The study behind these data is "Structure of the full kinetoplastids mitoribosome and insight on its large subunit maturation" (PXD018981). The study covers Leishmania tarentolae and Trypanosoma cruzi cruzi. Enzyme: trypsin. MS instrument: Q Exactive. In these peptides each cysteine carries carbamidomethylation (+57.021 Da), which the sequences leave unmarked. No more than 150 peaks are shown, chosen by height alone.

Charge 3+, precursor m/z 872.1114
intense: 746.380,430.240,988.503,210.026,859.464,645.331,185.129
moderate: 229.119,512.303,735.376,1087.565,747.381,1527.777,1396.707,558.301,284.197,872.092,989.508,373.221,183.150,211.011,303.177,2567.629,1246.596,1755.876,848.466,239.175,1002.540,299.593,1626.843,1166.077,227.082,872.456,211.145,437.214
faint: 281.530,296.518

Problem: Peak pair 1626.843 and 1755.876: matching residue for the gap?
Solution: The step is 129.033; glutamate (E) has residue mass 129.043 and matches it.

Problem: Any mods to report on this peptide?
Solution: No reportable modification.

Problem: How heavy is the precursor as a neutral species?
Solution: Take the m/z, subtract 1.00728, multiply what remains by 3, and you get 2613.312 Da.

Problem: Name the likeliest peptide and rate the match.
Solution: ALVEVLQNREEDMVELTSQGPTR (prob. 0.99)

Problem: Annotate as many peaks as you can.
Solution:
746.38  y(7)
430.24  y(4)
988.50  y(9)
859.46  y(8)
645.33  y(6)
185.13  b(2)
229.12  internal VE
512.30  b(5)
1087.57  y(10)
747.38  y(7) M+1
1396.71  b(12)
558.30  y(5)
284.20  b(3)
989.51  y(9) M+1
373.22  y(3)
1755.88  b(15)
1626.84  b(14)
1166.08  y(20) 2+

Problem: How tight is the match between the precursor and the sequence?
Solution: The error is +2.1 ppm, given a calculated m/z of 872.1096.

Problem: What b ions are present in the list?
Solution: b2, b3, b5, b12, b14 and b15.

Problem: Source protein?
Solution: Pentacotripeptide-repeat region of PRORP domain-containing protein (LtaPh_2017200, A0A640KET7, Leishmania tarentolae), residues 904 to 926.